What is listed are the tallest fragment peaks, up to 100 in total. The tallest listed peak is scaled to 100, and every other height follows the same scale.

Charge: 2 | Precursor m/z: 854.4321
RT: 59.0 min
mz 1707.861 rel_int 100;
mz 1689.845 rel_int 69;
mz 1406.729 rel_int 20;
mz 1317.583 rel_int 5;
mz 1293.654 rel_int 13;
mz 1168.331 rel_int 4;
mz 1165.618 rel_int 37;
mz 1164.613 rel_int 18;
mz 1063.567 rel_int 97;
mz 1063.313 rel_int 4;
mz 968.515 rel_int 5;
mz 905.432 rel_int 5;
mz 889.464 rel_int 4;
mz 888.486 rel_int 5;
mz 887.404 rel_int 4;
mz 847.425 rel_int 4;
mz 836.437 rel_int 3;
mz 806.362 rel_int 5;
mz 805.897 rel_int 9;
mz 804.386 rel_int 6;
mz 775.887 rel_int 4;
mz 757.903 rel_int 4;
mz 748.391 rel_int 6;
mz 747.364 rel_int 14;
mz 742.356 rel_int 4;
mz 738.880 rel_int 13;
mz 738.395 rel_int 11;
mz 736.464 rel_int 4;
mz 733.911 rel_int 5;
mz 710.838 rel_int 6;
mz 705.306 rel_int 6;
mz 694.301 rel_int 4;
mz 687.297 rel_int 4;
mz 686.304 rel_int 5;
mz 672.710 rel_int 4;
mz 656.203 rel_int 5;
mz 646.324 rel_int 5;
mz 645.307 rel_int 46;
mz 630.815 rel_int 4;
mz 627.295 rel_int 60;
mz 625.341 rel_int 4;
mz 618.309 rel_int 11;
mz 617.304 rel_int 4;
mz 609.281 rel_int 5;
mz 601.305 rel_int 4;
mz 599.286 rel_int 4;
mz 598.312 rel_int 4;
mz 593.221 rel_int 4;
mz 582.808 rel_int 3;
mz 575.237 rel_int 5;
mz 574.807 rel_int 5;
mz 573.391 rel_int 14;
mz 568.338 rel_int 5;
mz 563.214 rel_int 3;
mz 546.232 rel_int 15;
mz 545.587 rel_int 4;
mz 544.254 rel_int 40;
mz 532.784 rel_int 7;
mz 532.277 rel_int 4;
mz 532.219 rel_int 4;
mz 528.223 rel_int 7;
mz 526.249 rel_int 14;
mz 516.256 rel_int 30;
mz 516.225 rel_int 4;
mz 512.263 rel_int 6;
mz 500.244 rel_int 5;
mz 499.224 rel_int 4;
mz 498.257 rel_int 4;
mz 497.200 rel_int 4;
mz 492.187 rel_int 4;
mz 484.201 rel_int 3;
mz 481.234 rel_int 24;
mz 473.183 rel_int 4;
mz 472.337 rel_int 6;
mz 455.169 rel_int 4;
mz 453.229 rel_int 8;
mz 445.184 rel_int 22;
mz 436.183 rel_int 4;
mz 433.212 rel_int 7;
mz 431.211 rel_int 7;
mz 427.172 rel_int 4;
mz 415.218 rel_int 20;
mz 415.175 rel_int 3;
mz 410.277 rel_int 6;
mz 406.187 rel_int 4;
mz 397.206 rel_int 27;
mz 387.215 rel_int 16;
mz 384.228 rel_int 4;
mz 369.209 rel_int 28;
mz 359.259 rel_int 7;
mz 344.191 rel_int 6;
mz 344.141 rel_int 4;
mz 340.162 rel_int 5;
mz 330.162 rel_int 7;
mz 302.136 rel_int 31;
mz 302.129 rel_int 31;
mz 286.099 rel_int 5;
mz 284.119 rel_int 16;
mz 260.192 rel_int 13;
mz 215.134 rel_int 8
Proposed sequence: VDSIETPDDYTLVIK
Est. probability: 99%
Mods: none | Molecular formula: C76H122N16O28 | Theoretical neutral mass: 1706.8614 Da | Intensity explained: 50% | Cleavages seen: 9 of 14 | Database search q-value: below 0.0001
Fragment annotation: 260.192 = y2 | 284.119 = b3-H2O | 302.136 = b3 | 330.162 = internal SIE | 359.259 = y3 | 397.206 = b4-H2O | 415.218 = b4 | 431.211 = internal SIET | 526.249 = b5-H2O | 532.277 = y9^2 | 544.254 = b5 | 573.391 = y5 | 582.808 = y10^2 | 627.295 = b6-H2O | 645.307 = b6 | 705.306 = internal PDDYTL | 736.464 = y6 | 738.395 = y13-H2O^2 | 738.880 = y13-NH3^2 | 742.356 = b7 | 1063.567 = y9 | 1164.613 = y10 | 1293.654 = y11 | 1406.729 = y12 | 1707.861 = precursor

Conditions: Cleavage enzyme: trypsin.